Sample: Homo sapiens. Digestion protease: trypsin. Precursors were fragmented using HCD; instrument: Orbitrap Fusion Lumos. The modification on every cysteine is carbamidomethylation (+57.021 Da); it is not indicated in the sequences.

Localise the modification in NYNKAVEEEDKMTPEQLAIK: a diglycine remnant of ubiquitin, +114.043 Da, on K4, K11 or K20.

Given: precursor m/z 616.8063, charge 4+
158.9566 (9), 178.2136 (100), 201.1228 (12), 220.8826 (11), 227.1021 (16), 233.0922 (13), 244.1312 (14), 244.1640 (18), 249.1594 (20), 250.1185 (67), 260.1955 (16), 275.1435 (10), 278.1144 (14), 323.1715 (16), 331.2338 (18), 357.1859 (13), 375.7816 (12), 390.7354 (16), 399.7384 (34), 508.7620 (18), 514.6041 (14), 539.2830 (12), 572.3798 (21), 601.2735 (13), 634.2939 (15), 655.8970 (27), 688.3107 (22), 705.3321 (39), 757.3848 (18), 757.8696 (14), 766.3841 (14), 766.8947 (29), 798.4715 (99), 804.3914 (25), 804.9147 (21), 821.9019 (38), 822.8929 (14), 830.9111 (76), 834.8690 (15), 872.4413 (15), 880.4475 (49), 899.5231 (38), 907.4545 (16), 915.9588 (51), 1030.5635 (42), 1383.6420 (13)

The ions y14++ at 830.9111, y15++ at 880.4475 and y16++ at 915.9588 fit K4 and not K11. Ion evidence (y7 at 798.4715, y14++ at 830.9111 and y16++ at 915.9588) fits K4, not K20. The site of modification is K4; the peptide is NYNK(gg)AVEEEDKMTPEQLAIK.

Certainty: near certain, 99%
Ions assigned: 798.4715 [y7] | 830.9111 [y14++] | 250.1185 [a2] | 915.9588 [y16++] | 880.4475 [y15++] | 1030.5635 [y9] | 705.3321 [b5] | 899.5231 [y8] | 821.9019 [y14-H2O++] | 399.7384 [y7++] | 804.3914 [b6] | 688.3107 [b5-NH3] | 572.3798 [y5] | 331.2338 [y3] | 757.3848 [y13-H2O++] | 260.1955 [y2] | 390.7354 [y7-H2O++] | 907.4545 [y16-NH3++] | 227.1021 [int(PE)] | 634.2939 [b4] | 766.3841 [y13++] | 757.8696 [y13-NH3++] | 278.1144 [b2] | 244.1312 [int(DK)] | 357.1859 [int(NK(gg))] | 539.2830 [int(PEQLA)]